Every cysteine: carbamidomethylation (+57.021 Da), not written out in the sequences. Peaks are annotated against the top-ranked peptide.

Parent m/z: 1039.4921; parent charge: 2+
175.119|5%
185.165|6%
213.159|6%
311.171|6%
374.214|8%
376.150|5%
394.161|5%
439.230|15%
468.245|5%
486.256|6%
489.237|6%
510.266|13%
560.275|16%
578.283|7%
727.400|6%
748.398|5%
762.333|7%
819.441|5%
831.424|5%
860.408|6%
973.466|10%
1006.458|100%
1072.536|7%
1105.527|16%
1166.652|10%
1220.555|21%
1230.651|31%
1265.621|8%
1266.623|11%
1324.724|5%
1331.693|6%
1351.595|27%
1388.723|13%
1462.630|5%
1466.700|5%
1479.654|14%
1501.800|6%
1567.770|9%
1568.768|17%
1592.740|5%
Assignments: [(175.119, "y1"), (374.214, "y3"), (489.237, "y4"), (560.275, "y5"), (762.333, "y7"), (1006.458, "y9"), (1105.527, "y10"), (1220.555, "y11"), (1351.595, "y12"), (1479.654, "y13"), (1592.740, "y14"), (213.159, "b2"), (486.256, "b5"), (727.400, "b7"), (973.466, "b9"), (1072.536, "b10"), (1462.630, "y13-NH3"), (468.245, "b5-H2O"), (185.165, "a2")]
Putative IDs:
- LVGTDLQMDVPFSDADQAR (almost certain)
Modifications: none
Molecular formula: C88H140N24O32S
Error: -4.3 ppm
Intensity explained: 59%
Cleavages seen: 12 of 18

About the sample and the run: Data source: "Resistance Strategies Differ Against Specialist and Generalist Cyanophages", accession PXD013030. Protease: trypsin. Recorded with HCD fragmentation (instrument: Q Exactive).